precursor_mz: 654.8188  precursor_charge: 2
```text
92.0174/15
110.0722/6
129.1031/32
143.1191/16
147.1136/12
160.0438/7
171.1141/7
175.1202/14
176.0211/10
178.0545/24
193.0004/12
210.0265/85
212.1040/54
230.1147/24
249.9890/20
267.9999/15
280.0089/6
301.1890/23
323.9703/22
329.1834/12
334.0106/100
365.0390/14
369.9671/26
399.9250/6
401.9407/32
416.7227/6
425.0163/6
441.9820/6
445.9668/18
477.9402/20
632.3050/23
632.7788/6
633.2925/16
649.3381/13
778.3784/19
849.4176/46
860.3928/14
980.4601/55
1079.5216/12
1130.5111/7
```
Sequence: ASAVMAEC[Carbamidomethyl]SALAK
Confidence: almost certain, 99%
Modifications: carbamidomethylation on C8; Molecular formula: C53H93N15O19S2; Explained intensity: 38%; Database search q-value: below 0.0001; Precursor neutral mass: 1307.623 Da; Residues the ladder does not order: A1-A3, C8-A12
Assigned peaks: 147.11 [y1], 649.34 [y6], 778.38 [y7], 849.42 [y8], 980.46 [y9], 1079.52 [y10], 230.11 [b3], 329.18 [b4], 129.10 [y1-18], 632.31 [y6-17], 212.10 [b3-18], 301.19 [a4]

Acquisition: The protease here was trypsin. The peptides were measured on Q Exactive.